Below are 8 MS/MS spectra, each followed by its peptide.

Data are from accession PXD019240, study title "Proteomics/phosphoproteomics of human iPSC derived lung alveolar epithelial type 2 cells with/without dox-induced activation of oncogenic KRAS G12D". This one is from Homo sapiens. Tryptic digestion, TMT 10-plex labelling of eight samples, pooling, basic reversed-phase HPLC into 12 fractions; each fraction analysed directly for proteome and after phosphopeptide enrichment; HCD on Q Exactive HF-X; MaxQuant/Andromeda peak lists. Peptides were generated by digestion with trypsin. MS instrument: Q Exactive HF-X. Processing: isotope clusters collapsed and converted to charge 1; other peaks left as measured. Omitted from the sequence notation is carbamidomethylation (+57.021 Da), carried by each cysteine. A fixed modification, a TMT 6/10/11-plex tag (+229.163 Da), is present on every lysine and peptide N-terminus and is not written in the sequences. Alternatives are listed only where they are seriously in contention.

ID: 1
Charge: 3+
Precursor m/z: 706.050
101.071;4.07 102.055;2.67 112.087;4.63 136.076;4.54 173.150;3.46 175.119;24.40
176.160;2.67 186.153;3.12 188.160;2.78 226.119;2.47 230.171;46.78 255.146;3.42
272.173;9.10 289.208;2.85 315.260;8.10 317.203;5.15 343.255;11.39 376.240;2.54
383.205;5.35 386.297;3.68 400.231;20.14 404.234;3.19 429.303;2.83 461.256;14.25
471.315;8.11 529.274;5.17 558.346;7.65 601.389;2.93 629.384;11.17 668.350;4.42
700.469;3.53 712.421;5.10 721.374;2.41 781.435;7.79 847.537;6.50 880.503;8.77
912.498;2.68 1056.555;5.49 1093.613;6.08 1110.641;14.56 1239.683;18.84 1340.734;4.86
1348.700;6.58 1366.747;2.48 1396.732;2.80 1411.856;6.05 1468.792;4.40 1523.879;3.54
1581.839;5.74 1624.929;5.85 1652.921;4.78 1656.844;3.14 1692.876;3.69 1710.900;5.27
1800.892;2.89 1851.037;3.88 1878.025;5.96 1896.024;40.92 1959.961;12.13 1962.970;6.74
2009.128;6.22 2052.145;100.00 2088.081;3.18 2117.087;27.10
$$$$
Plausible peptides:
1. LQSAM[+15.9949]TEGGVVLREPQR [confident, 98%]
Mods: oxidation on M5 | Residues whose order the peaks leave open: G8-R13, P15-Q16
Assignments: 230.17 [whole tag]; 175.12 [y1]; 400.23 [y3]; 1239.68 [y11]; 1110.64 [y10]; 343.26 [b1]; 629.38 [b4]; 880.50 [y7-NH3]; 471.32 [b2]; 315.26 [a1]; 781.44 [y6-NH3]; 558.35 [b3]; 1093.61 [y10-NH3]; 1878.03 [b16-CH4SO]; 1581.84 [y15-CH4SO]; 1056.56 [b9-CH4SO]; 383.21 [y3-NH3]; 529.27 [y4]; 712.42 [b5-CH4SO]; 1340.73 [y12]; 1652.92 [b14-CH4SO]; 112.09 [imm. R-NH3]; 668.35 [y5-NH3]; 101.07 [imm. Q]; 1523.88 [b13-CH4SO]; 601.39 [a4]; 102.06 [imm. E]

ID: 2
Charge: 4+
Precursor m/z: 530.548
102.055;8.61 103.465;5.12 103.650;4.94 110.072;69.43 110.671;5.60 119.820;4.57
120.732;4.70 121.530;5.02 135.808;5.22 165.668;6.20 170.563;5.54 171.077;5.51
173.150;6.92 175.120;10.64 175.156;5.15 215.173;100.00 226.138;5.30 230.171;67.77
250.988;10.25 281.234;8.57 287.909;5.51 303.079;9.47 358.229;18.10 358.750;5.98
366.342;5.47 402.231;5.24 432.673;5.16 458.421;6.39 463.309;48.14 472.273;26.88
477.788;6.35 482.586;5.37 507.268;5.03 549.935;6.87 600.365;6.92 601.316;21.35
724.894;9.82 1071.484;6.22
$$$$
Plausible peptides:
1. QNETSTSKNAHSK [confident, 99%]
Mods: only the fixed ones | Residues whose order the peaks leave open: T4-N9, S12-K13
Assignments: 110.07 [imm. H]; 230.17 [whole tag]; 463.31 [y2]; 472.27 [b2]; 601.32 [b3]; 358.23 [b1]; 724.89 [b9^2]; 102.06 [imm. E]; 600.37 [y3]

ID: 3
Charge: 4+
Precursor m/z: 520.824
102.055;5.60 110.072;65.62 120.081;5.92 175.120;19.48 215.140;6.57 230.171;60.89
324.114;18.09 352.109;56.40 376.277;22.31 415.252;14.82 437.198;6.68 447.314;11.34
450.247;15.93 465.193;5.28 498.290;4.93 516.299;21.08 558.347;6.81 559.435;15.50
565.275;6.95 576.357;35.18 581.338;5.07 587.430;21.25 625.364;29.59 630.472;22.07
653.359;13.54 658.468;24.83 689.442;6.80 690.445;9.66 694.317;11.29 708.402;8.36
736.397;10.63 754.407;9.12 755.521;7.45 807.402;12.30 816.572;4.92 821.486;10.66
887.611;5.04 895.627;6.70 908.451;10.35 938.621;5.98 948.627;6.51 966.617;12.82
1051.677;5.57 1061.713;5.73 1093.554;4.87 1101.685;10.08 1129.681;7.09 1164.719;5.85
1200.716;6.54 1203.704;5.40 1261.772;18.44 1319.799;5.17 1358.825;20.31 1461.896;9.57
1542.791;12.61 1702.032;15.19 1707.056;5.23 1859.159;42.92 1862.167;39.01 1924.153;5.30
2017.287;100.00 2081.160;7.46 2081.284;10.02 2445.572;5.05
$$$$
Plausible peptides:
1. KAPPNYAM[+15.9949]KK [fairly confident, 90%]
Mods: oxidation on M8 | Residues whose order the peaks leave open: P4-N5, M8-K9
Assignments: 230.17 [whole tag]; 658.47 [b2]; 376.28 [y1]; 630.47 [a2]; 587.43 [b1]; 1358.83 [y8-CH4SO]; 1261.77 [y7-CH4SO]; 559.44 [a1]; 966.62 [b5]; 1101.69 [a6]; 755.52 [b3]; 1129.68 [b6]; 1200.72 [b7]; 938.62 [a5]; 1164.72 [y6-CH4SO]; 887.61 [y4-CH4SO]; 816.57 [y3-CH4SO]

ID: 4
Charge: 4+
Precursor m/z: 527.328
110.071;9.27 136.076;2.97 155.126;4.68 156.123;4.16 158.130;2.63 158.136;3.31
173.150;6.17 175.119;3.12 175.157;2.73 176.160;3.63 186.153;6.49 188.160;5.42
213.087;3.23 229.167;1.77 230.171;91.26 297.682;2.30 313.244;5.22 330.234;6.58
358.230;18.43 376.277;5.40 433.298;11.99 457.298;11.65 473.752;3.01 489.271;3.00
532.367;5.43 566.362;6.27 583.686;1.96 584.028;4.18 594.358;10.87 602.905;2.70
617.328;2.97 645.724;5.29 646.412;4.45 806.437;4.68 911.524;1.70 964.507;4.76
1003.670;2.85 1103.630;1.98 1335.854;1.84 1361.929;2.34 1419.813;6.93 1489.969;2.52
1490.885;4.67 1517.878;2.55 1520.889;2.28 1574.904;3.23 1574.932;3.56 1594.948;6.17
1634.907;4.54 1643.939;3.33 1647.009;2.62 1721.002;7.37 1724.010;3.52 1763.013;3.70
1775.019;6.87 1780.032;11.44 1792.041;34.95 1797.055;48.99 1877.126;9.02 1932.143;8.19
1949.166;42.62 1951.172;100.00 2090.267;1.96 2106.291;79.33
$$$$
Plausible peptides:
1. QMQEKKNVGK [fairly confident, 90%]
Mods: only the fixed ones | Residues whose order the peaks leave open: E4-K5
Assignments: 230.17 [whole tag]; 2106.29 [parent]; 358.23 [b1]; 433.30 [y2]; 330.23 [a1]; 532.37 [y3]; 376.28 [y1]; 646.41 [y4]; 1574.93 [b7]; 489.27 [b2]; 617.33 [b3]; 1003.67 [y5]; 1489.97 [y7]; 1103.63 [b5]

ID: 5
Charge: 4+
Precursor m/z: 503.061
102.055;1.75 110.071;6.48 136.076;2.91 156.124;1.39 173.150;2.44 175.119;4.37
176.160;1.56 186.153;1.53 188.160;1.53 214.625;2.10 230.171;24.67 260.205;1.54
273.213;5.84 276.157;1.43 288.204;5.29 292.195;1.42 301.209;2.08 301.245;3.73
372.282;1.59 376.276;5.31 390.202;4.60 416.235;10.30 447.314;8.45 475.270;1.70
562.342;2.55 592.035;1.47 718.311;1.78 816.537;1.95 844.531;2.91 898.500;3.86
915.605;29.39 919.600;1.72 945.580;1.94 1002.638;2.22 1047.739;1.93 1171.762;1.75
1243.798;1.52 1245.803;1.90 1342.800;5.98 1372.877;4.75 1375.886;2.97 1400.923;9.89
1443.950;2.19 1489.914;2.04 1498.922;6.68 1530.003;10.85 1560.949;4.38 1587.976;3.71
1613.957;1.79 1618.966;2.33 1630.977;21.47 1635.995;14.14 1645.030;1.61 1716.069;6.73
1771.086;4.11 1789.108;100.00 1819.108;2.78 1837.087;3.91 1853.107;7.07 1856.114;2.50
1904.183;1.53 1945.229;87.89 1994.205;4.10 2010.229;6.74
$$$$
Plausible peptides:
1. ADAKVM[+15.9949]KDAK [fairly confident, 90%]
Mods: oxidation on M6 | Residues whose order the peaks leave open: A3-K4, V5-M6
Assignments: 230.17 [whole tag]; 1530.00 [y8-CH4SO]; 416.24 [b2]; 447.31 [y2]; 1498.92 [b8-CH4SO]; 273.21 [a1]; 376.28 [y1]; 844.53 [b4]; 562.34 [y3]; 1002.64 [y5-CH4SO]; 301.21 [b1]; 816.54 [a4]; 919.60 [y4]; 1645.03 [y9-CH4SO]

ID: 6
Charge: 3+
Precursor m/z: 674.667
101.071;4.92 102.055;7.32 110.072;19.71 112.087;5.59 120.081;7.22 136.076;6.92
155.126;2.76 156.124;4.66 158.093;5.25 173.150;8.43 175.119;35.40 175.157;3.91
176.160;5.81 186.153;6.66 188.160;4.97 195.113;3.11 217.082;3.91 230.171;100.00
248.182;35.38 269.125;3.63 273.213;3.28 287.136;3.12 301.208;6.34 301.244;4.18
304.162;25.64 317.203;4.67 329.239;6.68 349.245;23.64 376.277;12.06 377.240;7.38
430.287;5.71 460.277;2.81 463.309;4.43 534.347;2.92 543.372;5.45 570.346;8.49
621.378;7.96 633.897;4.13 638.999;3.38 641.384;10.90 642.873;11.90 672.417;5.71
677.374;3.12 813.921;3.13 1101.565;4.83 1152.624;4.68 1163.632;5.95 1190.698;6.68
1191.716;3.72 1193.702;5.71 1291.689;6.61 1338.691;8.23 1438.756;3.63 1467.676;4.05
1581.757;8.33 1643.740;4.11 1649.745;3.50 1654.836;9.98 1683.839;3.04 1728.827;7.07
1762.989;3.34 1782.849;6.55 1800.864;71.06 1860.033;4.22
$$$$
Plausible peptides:
1. FM[+15.9949]CGEKQFSEER [fairly confident, 90%]
Mods: oxidation on M2 | Residues whose order the peaks leave open: M2-C3, G4-E5, K6-E10
Assignments: 230.17 [whole tag]; 175.12 [y1]; 304.16 [y2]; 349.25 [a1]; 1654.84 [b10-CH4SO]; 1581.76 [y11-CH4SO]; 1338.69 [y9]; 377.24 [b1]; 102.06 [imm. E]; 120.08 [imm. F]; 1291.69 [b7-CH4SO]; 1163.63 [b6-CH4SO]; 112.09 [imm. R-NH3]; 158.09 [y1-NH3]; 101.07 [imm. Q]; 1152.62 [y7]; 1438.76 [b8-CH4SO]; 287.14 [y2-NH3]; 460.28 [b2-CH4SO]

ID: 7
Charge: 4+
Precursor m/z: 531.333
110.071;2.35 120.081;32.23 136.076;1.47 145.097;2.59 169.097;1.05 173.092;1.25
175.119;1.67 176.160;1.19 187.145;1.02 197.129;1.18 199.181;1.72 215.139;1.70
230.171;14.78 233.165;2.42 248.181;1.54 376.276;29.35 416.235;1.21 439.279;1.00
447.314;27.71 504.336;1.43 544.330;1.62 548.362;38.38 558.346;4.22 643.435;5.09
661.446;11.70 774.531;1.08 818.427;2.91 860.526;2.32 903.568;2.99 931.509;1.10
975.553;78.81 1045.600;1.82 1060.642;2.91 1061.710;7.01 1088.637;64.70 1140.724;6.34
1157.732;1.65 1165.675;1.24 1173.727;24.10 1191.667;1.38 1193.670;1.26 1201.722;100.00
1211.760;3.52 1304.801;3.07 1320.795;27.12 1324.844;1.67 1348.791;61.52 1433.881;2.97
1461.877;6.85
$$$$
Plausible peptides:
1. GESKDLLFILTAK [confident, 99%]
Mods: only the fixed ones | Residues whose order the peaks leave open: G1-E2, S3-K4
Assignments: 1201.72 [b7]; 975.55 [b5]; 1088.64 [b6]; 1348.79 [b8]; 548.36 [y3]; 120.08 [imm. F]; 376.28 [y1]; 447.31 [y2]; 1320.80 [a8]; 1173.73 [a7]; 230.17 [whole tag]; 661.45 [y4]; 1461.88 [b9]; 643.44 [y4-H2O]; 1433.88 [a9]; 1060.64 [a6]; 145.10 [int(TA-CO)]; 860.53 [b4]; 215.14 [int(LT)]; 173.09 [int(TA)]; 416.24 [b2]; 197.13 [int(LT-H2O)]; 774.53 [y5]; 187.15 [int(LT-CO)]

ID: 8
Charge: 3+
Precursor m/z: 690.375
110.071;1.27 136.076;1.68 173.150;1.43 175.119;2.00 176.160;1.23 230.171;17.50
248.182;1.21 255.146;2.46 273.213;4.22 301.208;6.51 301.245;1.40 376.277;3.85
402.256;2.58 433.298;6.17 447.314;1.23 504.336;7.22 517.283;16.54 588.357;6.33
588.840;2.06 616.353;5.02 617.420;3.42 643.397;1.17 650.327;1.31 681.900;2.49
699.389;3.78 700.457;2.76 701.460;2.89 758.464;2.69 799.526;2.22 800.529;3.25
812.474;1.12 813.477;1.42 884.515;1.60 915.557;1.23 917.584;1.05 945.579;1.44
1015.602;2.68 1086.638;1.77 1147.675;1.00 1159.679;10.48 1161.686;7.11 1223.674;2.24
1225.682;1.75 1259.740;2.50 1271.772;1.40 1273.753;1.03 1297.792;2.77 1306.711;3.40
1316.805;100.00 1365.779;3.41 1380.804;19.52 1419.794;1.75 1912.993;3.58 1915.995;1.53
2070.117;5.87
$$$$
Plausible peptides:
1. KQTETEMLYGSAPR [fairly confident, 90%]
Mods: only the fixed ones | Residues whose order the peaks leave open: K1-E4, T5-M7, Y9-P13
Assignments: 230.17 [whole tag]; 1306.71 [b7]; 255.15 [y2-NH3]; 175.12 [y1]; 1419.79 [b8]; 136.08 [imm. Y]; 945.58 [b4]; 650.33 [y6]; 917.58 [a4]